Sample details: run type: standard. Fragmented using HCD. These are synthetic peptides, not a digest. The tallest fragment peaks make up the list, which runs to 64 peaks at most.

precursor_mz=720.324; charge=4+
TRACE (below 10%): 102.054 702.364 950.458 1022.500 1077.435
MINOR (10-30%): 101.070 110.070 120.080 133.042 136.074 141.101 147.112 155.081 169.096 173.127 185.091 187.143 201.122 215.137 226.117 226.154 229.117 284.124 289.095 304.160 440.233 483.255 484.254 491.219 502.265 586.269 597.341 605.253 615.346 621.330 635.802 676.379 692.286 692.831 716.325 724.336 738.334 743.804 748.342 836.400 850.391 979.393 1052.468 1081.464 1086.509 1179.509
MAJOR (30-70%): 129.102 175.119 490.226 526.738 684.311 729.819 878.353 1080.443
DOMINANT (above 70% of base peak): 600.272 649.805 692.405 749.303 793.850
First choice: AC[Carbamidomethyl]ARQHQEAFVC[Carbamidomethyl]QIVTTEGSDGEER
Match probability: 0.99
Elemental formula: C116H184N38O44S2 | Monoisotopic mass: 2877.2770 Da | Matched intensity: 60% | Bond coverage: 17 of 24 | Observed mass: 2877.267 Da | Residues the ladder does not order: A1-H6, Q7-E8, G22-E23
Peak annotations:
imm Q: 101.07
imm E: 102.05
imm H: 110.07
imm F: 120.08
imm C(cam): 133.04
int. VT-CO: 173.13
y1: 175.12
int. VT: 201.12
int. C[Carbamidomethyl]Q: 289.10
y2: 304.16
y4: 490.23
b8²⁺: 491.22
b9²⁺: 526.74
b10²⁺: 600.27
y5: 605.25
b11²⁺: 649.81
y6: 692.29
b6: 724.34
b12²⁺: 729.82
y7: 749.30
b13²⁺: 793.85
b14²⁺: 850.39
y8: 878.35
b16²⁺: 950.46
y9: 979.39
b9: 1052.47
y10: 1080.44
y11: 1179.51